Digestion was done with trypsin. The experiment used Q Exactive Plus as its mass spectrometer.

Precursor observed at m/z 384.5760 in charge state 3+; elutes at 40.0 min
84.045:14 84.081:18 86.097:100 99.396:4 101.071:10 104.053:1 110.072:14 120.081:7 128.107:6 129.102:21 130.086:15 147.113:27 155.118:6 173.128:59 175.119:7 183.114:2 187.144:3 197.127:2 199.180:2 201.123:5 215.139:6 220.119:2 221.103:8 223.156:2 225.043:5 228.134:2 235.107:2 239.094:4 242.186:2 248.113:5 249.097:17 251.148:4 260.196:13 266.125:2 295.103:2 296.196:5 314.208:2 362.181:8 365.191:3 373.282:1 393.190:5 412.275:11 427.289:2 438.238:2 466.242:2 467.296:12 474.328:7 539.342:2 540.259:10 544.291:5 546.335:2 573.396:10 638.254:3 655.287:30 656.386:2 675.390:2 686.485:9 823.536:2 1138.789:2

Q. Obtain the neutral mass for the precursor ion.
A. The neutral mass is 1150.706 Da, from (m/z − 1.00728) × 3.

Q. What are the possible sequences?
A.
- TVQHIVTLLK: 99%

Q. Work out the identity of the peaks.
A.
* 84.045 = Q-NH3 immonium
* 84.081 = K-NH3 immonium
* 86.097 = L/I immonium
* 101.071 = Q immonium
* 110.072 = H immonium
* 129.102 = y1-H2O
* 130.086 = y1-NH3
* 147.113 = y1
* 173.128 = a2
* 183.114 = b2-H2O
* 187.144 = y3(2+)
* 197.127 = internal TL-H2O
* 201.123 = b2
* 215.139 = internal TL
* 223.156 = internal HI-CO
* 228.134 = internal VQ
* 242.186 = y2-H2O
* 251.148 = internal HI
* 260.196 = y2
* 266.125 = internal QH
* 296.196 = internal IVT-H2O
* 314.208 = internal IVT
* 365.191 = internal VQH
* 373.282 = y3
* 412.275 = y7(2+)
* 427.289 = internal IVTL
* 466.242 = b4
* 467.296 = y8-H2O(2+)
* 474.328 = y4
* 573.396 = y5
* 686.485 = y6
* 823.536 = y7